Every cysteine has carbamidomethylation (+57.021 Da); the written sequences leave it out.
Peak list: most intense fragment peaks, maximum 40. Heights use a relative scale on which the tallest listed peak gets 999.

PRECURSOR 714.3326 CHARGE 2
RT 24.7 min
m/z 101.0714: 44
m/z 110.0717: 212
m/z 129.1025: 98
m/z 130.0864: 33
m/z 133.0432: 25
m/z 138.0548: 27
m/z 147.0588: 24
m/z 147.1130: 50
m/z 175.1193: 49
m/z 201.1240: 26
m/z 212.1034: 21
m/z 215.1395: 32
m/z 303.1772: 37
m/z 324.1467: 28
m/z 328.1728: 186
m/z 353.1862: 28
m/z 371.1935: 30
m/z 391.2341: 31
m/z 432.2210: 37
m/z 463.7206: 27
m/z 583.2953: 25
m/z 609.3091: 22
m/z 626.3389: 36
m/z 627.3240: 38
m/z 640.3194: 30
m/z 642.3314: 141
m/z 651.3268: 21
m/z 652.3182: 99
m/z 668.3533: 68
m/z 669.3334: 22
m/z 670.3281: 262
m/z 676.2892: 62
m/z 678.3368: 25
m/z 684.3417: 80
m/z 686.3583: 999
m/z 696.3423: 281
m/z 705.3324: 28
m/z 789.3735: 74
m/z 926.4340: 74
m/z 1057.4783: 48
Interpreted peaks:
  175.1193 y1 +R
  303.1772 y2 +Q
  432.2210 y3 +E
  676.2892 y5 +ED
  789.3735 y6 +I
  926.4340 y7 +H
  463.7206 y7^2
  1057.4783 y8 +M
  371.1935 b3 +ELQ
  353.1862 b3-H2O
  215.1395 a2
  705.3324 parent-H2O^2
  101.0714 imm(Q)
  110.0717 imm(H)
Assignment: ELQMHIEDEQR
P(correct): 0.99
PTMs: none
Precursor mass error: -0.3 ppm
Bonds covered: 7 of 10
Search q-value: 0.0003
Protein match: Myosin-3 (M513_03222, A0A085MX24)
Protein's organism: Trichuris suis
Order taken from the database: E1-Q3, E7-D8

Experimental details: The sample analysed here came from Trichuris suis. Digestion of the proteins employed trypsin. The measurements were made on Q Exactive.